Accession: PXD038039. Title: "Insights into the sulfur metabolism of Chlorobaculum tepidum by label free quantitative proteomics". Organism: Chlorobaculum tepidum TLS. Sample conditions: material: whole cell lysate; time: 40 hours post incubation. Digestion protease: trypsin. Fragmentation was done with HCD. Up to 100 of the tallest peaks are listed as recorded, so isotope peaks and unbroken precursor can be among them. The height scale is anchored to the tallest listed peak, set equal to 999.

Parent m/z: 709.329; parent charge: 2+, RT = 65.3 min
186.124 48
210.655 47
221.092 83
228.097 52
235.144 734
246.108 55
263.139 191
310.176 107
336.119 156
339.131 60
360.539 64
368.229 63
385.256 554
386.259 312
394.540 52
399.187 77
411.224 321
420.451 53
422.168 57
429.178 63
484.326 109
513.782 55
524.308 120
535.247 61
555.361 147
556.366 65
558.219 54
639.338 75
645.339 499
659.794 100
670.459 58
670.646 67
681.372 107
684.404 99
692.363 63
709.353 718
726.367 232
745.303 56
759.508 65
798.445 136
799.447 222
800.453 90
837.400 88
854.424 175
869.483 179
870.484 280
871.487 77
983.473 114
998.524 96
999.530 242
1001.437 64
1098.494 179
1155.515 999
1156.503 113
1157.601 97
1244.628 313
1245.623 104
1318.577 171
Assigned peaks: 310.176 y(2); 411.224 y(3); 524.308 y(4); 639.338 y(5); 726.367 y(6); 854.424 y(7); 983.473 y(8); 1098.494 y(9); 1155.515 y(10); 1318.577 y(11); 659.794 y(11)(2+); 263.139 b(2); 837.400 y(7)-17; 235.144 a(2); 221.092 internal YG; 336.119 internal YGD
Putative IDs:
#1 VYGDEQSDITYK 0.99
Modifications: none
Chemical formula: C62H92N14O24
Calculated monoisotopic mass: 1416.6409 Da
Explained intensity: 40%
Protein: Outer membrane protein OmpH (ompH, Q8KFR8)
Taxon: Chlorobaculum tepidum
Neutral mass: 1416.643 Da
Apparently also in the isolation window: TASGTEANEAVPLR/2 at m/z 708.36, with 385.256 y(3); 484.326 y(4); 555.361 y(5); 684.404 y(6); 798.445 y(7); 869.483 y(8); 998.524 y(9)